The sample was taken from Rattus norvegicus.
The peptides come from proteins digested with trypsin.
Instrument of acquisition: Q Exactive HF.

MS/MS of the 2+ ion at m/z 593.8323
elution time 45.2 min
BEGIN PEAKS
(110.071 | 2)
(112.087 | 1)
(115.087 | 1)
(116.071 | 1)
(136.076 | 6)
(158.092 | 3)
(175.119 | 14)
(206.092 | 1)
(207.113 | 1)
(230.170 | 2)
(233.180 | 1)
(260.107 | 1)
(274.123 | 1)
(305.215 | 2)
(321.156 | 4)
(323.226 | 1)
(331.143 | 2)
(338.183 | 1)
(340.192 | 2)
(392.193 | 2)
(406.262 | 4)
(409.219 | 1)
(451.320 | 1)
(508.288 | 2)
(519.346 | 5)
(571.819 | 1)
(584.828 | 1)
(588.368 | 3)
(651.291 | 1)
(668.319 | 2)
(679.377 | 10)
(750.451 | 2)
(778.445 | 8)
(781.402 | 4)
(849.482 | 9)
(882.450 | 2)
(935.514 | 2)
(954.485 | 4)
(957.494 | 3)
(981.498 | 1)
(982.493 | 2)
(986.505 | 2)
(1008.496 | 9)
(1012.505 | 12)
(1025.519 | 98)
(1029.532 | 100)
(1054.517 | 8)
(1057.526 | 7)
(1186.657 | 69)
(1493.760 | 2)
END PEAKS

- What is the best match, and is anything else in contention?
  (tmtpro)-TIC(cam)VAYR [99%]

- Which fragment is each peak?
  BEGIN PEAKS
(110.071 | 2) none
(112.087 | 1) R-NH3 immonium
(115.087 | 1) none
(116.071 | 1) none
(136.076 | 6) Y immonium
(158.092 | 3) y1-NH3
(175.119 | 14) y1
(206.092 | 1) none
(207.113 | 1) none
(230.170 | 2) none
(233.180 | 1) none
(260.107 | 1) none
(274.123 | 1) none
(305.215 | 2) intact tag
(321.156 | 4) y2-NH3
(323.226 | 1) none
(331.143 | 2) none
(338.183 | 1) y2
(340.192 | 2) none
(392.193 | 2) y3-NH3
(406.262 | 4) b1
(409.219 | 1) y3
(451.320 | 1) none
(508.288 | 2) y4
(519.346 | 5) b2
(571.819 | 1) none
(584.828 | 1) prec-H2O^2+
(588.368 | 3) none
(651.291 | 1) y5-NH3
(668.319 | 2) y5
(679.377 | 10) b3
(750.451 | 2) a4
(778.445 | 8) b4
(781.402 | 4) y6
(849.482 | 9) b5
(882.450 | 2) none
(935.514 | 2) none
(954.485 | 4) none
(957.494 | 3) none
(981.498 | 1) none
(982.493 | 2) none
(986.505 | 2) none
(1008.496 | 9) none
(1012.505 | 12) none
(1025.519 | 98) none
(1029.532 | 100) none
(1054.517 | 8) none
(1057.526 | 7) none
(1186.657 | 69) prec
(1493.760 | 2) none
END PEAKS

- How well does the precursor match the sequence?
  Calc. m/z 593.8323, error 0.0 ppm.

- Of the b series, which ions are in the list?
  b1, b2, b3, b4 and b5.

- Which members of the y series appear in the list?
  y1, y2, y3, y4, y5 and y6.